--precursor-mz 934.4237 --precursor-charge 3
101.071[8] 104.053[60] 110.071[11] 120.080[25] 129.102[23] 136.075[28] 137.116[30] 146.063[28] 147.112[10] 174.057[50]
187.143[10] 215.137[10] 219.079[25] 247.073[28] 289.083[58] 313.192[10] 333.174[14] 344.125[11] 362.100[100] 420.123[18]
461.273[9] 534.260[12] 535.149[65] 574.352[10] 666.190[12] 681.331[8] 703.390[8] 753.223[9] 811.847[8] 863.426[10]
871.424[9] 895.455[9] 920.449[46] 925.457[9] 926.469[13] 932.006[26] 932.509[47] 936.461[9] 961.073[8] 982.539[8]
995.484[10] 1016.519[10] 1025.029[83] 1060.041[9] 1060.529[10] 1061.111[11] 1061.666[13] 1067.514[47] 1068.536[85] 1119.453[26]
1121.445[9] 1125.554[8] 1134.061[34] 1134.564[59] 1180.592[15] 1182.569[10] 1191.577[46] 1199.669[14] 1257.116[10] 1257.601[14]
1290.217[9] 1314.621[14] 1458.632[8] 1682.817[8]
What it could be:
  [Acetyl]-MDMDMSPLRPQNYLFGC[Carbamidomethyl]ELKADK 99%
Calculated monoisotopic mass: 2800.2693 Da
Error: -7.1 ppm
Backbone bonds with an ion: 16 of 22
Protein match: Nucleophosmin (NPM1, P06748)
Position in protein: 5-27
Order not fixed by the main ion series: P7-R9, P10-Y13, A21-D22
Fragment matches: {"147.112": "y(1)", "333.174": "y(3)", "461.273": "y(4)", "574.352": "y(5)", "703.390": "y(6)", "863.426": "y(7)", "920.449": "y(8)", "1067.514": "y(9)", "534.260": "y(9)++", "1180.592": "y(10)", "1682.817": "y(14)", "1025.029": "y(17)++", "1068.536": "y(18)++", "1134.061": "y(19)++", "1191.577": "y(20)++", "1314.621": "y(22)++", "174.057": "b(1)", "289.083": "b(2)", "420.123": "b(3)", "535.149": "b(4)", "666.190": "b(5)", "753.223": "b(6)", "1119.453": "b(9)", "129.102": "y(1)-H2O", "1016.519": "y(17)-NH3++", "1060.041": "y(18)-NH3++", "1125.554": "y(19)-NH3++", "1182.569": "y(20)-H2O++", "146.063": "a(1)", "219.079": "int. MS", "247.073": "int. DM", "362.100": "int. DMD", "101.071": "imm. Q", "104.053": "imm. M", "120.080": "imm. F", "136.075": "imm. Y", "1134.564": "y(19)++ M+1"}

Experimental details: Sampled organism(s): Homo sapiens. Peptide fragmentation: HCD.